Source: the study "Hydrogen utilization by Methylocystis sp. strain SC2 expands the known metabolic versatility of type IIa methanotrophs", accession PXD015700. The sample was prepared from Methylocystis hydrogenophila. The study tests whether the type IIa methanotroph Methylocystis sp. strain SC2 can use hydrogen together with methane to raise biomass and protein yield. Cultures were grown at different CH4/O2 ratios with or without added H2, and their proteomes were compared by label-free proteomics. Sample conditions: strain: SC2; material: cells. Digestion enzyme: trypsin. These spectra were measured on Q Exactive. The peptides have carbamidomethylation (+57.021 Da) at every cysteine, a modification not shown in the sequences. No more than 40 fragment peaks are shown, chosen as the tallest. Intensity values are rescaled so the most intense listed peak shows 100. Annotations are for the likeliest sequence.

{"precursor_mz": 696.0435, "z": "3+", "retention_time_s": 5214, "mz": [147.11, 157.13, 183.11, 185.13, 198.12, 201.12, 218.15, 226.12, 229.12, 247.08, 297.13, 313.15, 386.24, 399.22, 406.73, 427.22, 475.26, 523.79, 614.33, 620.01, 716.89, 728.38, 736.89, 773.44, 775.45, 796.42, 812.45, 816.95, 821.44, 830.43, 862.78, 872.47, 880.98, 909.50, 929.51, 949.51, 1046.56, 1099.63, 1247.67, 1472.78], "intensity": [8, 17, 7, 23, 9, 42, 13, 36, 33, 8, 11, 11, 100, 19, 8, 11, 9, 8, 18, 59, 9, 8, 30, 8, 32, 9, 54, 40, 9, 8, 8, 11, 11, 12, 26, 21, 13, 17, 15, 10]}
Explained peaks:
147.11  y1
198.12  int PQ-CO
201.12  a2
218.15  y2
226.12  int PQ
229.12  b2
313.15  int PQS
386.24  y4
406.73  y8++
427.22  int PTID
475.26  y9++
620.01  y17+++
716.89  y13++
728.38  b13-NH3++
736.89  b13++
773.44  y14++
812.45  y8
816.95  y15++
872.47  y16-NH3++
880.98  y16++
929.51  y17++
949.51  y9
1472.78  b13
Proposed sequence: VEPQSLEQLLHPTIDPAAK (very high)
Share of listed intensity explained: 71%; Bond coverage: 11 of 18; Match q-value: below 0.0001; Residues the ladder does not order: V1-E2, E7-L10, P12-T13, I14-D15, P16-A17